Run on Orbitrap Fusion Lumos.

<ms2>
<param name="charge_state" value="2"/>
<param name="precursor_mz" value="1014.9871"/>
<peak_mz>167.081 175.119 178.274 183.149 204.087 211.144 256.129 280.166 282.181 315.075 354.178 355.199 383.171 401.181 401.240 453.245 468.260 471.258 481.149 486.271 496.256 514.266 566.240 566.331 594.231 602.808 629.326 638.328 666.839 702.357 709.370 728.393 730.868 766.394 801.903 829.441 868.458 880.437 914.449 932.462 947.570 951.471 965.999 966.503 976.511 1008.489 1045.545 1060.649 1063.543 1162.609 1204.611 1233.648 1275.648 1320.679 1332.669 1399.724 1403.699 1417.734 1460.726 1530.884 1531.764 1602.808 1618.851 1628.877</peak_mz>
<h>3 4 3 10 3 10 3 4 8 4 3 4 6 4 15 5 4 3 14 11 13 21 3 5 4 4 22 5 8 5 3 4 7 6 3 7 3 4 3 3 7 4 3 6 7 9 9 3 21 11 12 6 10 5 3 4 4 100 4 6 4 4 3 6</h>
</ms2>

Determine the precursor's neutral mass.
Take the m/z, subtract 1.00728, multiply what remains by 2, and you get 2027.960 Da.

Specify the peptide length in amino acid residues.
The peptide is 18 residues long.

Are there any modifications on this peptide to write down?
Yes, as follows: phosphorylation on S2.

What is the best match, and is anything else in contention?
FS[Phospho]PSLPSAVSFTVPEVER [secure]

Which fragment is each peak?
* 175.119 = y1
* 183.149 = internal LP-CO
* 211.144 = internal LP
* 256.129 = internal PSA
* 315.075 = b2
* 355.199 = internal PSAV
* 401.181 = b4-H3PO4
* 481.149 = b4-H2O
* 514.266 = b5-H3PO4
* 594.231 = b5-H2O
* 629.326 = y5
* 709.370 = y13++
* 728.393 = y6
* 829.441 = y7
* 868.458 = b9-H3PO4
* 965.999 = precursor-H3PO4++
* 966.503 = precursor-H3PO4++ 13C
* 976.511 = y8
* 1063.543 = y9
* 1162.609 = y10
* 1233.648 = y11
* 1320.679 = y12
* 1399.724 = b14-H3PO4
* 1417.734 = y13